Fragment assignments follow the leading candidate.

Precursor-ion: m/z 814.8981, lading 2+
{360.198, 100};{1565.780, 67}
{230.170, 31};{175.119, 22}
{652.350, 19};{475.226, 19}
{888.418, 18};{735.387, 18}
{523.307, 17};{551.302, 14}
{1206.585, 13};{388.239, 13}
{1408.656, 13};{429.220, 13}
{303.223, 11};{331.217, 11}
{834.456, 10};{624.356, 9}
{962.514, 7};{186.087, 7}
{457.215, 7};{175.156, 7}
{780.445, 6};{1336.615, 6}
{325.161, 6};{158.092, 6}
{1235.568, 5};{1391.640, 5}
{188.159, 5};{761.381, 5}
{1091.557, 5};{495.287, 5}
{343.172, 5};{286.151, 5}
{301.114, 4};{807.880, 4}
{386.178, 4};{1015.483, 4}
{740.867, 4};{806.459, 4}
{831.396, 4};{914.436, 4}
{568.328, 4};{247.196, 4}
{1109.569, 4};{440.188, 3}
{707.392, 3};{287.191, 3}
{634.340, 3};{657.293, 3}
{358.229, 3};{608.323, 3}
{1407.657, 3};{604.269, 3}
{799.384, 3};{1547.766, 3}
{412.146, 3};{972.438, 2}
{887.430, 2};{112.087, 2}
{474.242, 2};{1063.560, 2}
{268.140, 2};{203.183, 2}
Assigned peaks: 112.087 = imm(R-NH3) | 158.092 = y1-NH3 | 175.119 = y1 | 230.170 = whole tag | 286.151 = y2-NH3 | 301.114 = int. ENG | 303.223 = a1 | 331.217 = b1 | 343.172 = y3-NH3 | 360.198 = y3 | 388.239 = b2 | 457.215 = y4-NH3 | 474.242 = y4 | 523.307 = a3 | 551.302 = b3 | 624.356 = a4 | 634.340 = b4-H2O | 652.350 = b4 | 735.387 = b5-CH4SO | 799.384 = b5 | 834.456 = b6-CH4SO | 962.514 = b7-CH4SO | 1091.557 = b8-CH4SO
Top hit: [+229.1629]-TGYTM[+15.9949]VQENGQR, probability 99%
PTMs: a TMT 6/10/11-plex tag on the N-terminus and oxidation on M5
Monoisotopic mass: 1627.7827 Da
Precursor mass error: -0.7 ppm
Matched intensity: 53%
Source protein: RNA-binding protein 47 (Rbm47, Q91WT8)
Organism: Mus musculus
Measured neutral mass: 1627.782 Da
Residues the ladder does not order: V6-E8, G10-Q11

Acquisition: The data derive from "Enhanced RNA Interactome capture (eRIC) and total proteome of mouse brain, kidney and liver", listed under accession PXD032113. organism=Mus musculus. Sample details: strain: C57BL/6J; genotype: wild type. The digest was prepared with trypsin. Acquisition was done on Orbitrap Fusion Lumos.